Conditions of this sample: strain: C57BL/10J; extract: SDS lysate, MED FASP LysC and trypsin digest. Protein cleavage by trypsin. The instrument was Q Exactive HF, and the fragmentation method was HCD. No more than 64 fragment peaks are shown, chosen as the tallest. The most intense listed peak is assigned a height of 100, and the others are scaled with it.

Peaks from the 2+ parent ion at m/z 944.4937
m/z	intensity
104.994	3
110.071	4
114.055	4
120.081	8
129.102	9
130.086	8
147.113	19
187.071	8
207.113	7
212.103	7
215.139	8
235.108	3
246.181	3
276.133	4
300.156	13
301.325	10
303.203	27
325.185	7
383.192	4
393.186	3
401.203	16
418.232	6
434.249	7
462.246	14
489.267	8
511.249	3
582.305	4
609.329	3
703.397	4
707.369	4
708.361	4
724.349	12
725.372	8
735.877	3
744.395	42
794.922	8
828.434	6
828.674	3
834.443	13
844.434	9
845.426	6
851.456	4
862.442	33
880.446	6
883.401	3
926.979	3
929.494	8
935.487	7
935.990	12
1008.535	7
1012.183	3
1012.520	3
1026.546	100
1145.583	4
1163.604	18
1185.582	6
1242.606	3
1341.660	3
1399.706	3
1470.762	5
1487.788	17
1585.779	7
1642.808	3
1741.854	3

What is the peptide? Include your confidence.
GELTPNLHPPETIADGVK - secure, 99%

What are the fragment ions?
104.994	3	unassigned
110.071	4	immonium H
114.055	4	unassigned
120.081	8	unassigned
129.102	9	y1-H2O+
130.086	8	y1-NH3+
147.113	19	y1+
187.071	8	b2+
207.113	7	unassigned
212.103	7	PN internal
215.139	8	LT internal
235.108	3	unassigned
246.181	3	y2+
276.133	4	unassigned
300.156	13	b3+
301.325	10	unassigned
303.203	27	y3+
325.185	7	PNL internal
383.192	4	b4-H2O+
393.186	3	unassigned
401.203	16	b4+
418.232	6	y4+
434.249	7	unassigned
462.246	14	PNLH internal
489.267	8	y5+
511.249	3	unassigned
582.305	4	y11++
609.329	3	unassigned
703.397	4	y7+
707.369	4	b7-H2O+
708.361	4	b7-NH3+
724.349	12	unassigned
725.372	8	b7+
735.877	3	b14++
744.395	42	y14++
794.922	8	y15++
828.434	6	unassigned
828.674	3	unassigned
834.443	13	a8+
844.434	9	b8-H2O+
845.426	6	b8-NH3+
851.456	4	y16++
862.442	33	b8+
880.446	6	unassigned
883.401	3	unassigned
926.979	3	unassigned
929.494	8	y9+
935.487	7	p-H2O++
935.990	12	p-NH3++
1008.535	7	y10-H2O+
1012.183	3	unassigned
1012.520	3	unassigned
1026.546	100	y10+
1145.583	4	y11-H2O+
1163.604	18	y11+
1185.582	6	b11+
1242.606	3	unassigned
1341.660	3	unassigned
1399.706	3	b13+
1470.762	5	b14+
1487.788	17	y14+
1585.779	7	b15+
1642.808	3	b16+
1741.854	3	b17+

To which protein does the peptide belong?
Serine racemase (Srr, Q9QZX7), residues 224 to 241.

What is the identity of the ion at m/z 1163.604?
Peak m/z 1163.604 -> y11+: the last 11 residues (HPPETIADGVK), charge 1+.

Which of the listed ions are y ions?
y1, y2, y3, y4, y5, y7, y9, y10, y11, y14, y15 and y16.

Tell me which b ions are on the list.
b2, b3, b4, b7, b8, b11, b13, b14, b15, b16 and b17.